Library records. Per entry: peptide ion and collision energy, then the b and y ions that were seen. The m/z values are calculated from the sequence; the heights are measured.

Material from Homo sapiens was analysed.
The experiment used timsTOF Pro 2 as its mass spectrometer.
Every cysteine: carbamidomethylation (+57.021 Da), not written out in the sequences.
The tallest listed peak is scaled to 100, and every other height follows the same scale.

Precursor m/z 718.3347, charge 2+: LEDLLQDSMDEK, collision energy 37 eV
358.161 78 b_3
609.255 71 y_5
724.282 42 y_6
852.340 98 y_7
965.424 100 y_8
1078.509 58 y_9
1322.578 34 y_11

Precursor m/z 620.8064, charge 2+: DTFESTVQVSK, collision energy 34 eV
364.150 100 b_3
461.272 84 y_4
560.340 63 y_5
661.388 25 y_6
748.420 94 y_7
877.463 70 y_8
1024.531 52 y_9

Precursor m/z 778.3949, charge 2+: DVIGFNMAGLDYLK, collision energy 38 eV
215.103 40 b_2
260.197 10 y_2
328.187 26 b_3
385.208 46 b_4
423.260 30 y_3
532.277 21 b_5
538.287 49 y_4
646.320 9 b_6
651.371 33 y_5
708.393 74 y_6
777.360 10 b_7
779.430 100 y_7
848.397 7 b_8
910.470 42 y_8
1018.503 9 b_10
1024.513 57 y_9
1171.582 32 y_10
1228.603 31 y_11
1296.593 3 b_12
1341.687 14 y_12

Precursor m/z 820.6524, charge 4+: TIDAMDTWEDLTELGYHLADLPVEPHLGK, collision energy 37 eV
330.166 79 b_3
401.203 38 b_4
438.751 100 y_8 2+
532.244 63 b_5
551.330 32 y_5
647.271 67 b_6
680.373 47 y_6
748.318 45 b_7
779.441 37 y_7
823.438 38 y_15 2+
876.494 76 y_8
879.981 72 y_16 2+
934.398 38 b_8
944.502 34 y_17 2+
989.578 36 y_9
995.026 65 y_18 2+
1051.568 48 y_19 2+
1063.440 51 b_9
1104.605 25 y_10
1109.081 57 y_20 2+
1173.602 58 y_21 2+
1175.642 35 y_11
1178.467 30 b_10
1266.642 23 y_22 2+
1374.679 55 y_24 2+

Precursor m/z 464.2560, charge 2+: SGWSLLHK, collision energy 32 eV
284.172 88 y_2
331.140 65 b_3
397.256 77 y_3
418.172 65 b_4
510.340 60 y_4
597.372 100 y_5
783.451 48 y_6
840.473 72 y_7

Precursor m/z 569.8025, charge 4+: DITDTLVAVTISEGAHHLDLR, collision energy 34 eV
288.203 57 y_2
330.166 86 b_3
431.238 86 y_7 2+
516.314 79 y_4
546.241 41 b_5
567.786 69 y_10 2+
624.328 41 y_11 2+
653.373 100 y_5
659.325 34 b_6
674.852 50 y_12 2+
759.905 36 y_14 2+
790.432 30 y_6
809.439 30 y_15 2+
829.430 53 b_8
918.490 25 y_8
1047.533 61 y_9
1134.565 25 y_10
1348.697 7 y_12